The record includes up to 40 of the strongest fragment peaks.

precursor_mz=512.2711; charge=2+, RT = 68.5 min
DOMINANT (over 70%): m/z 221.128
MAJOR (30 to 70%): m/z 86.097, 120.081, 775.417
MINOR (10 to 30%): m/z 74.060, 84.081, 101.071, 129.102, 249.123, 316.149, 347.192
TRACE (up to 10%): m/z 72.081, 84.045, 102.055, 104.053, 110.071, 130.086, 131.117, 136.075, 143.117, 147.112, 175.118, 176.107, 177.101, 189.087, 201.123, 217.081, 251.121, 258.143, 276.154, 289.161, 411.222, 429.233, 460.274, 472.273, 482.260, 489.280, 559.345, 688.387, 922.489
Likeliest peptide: TFSEVLAEK
Confidence in the match: 99%
Modifications: none
Chemical formula: C46H74N10O16
Calculated monoisotopic mass: 1022.5284 Da
Mass error: -0.8 ppm
Matched intensity: 84%
Backbone bonds with an ion: 8 of 8
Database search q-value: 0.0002
Measured neutral mass: 1022.528 Da
Residues whose order the peaks leave open: none
Assigned peaks: imm(V) = 72.08; a1+ = 74.06; imm(E-H2O) = 84.05; imm(K-NH3) = 84.08; imm(L/I) = 86.10; imm(E) = 102.06; imm(F) = 120.08; y1-H2O+ = 129.10; y1-NH3+ = 130.09; y1+ = 147.11; int. SE-CO = 189.09; int. SE = 217.08; a2+ = 221.13; b2+ = 249.12; y2-H2O+ = 258.14; y2+ = 276.15; int. SEV = 316.15; y3+ = 347.19; int. SEVL = 429.23; y4+ = 460.27; y5+ = 559.35; y6+ = 688.39; y7+ = 775.42; y8+ = 922.49

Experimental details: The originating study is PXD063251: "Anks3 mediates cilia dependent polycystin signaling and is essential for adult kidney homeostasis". This one is from Mus musculus. Recorded for this sample: strain: Pkd1 flox/flox; Pax8rtTA; TetOCre; material: primary kidney cell culture; extract: anti-Anks3 immunoprecipitate, 75 kDa gel band. Enzyme: trypsin. The instrument in this experiment was Q Exactive Plus.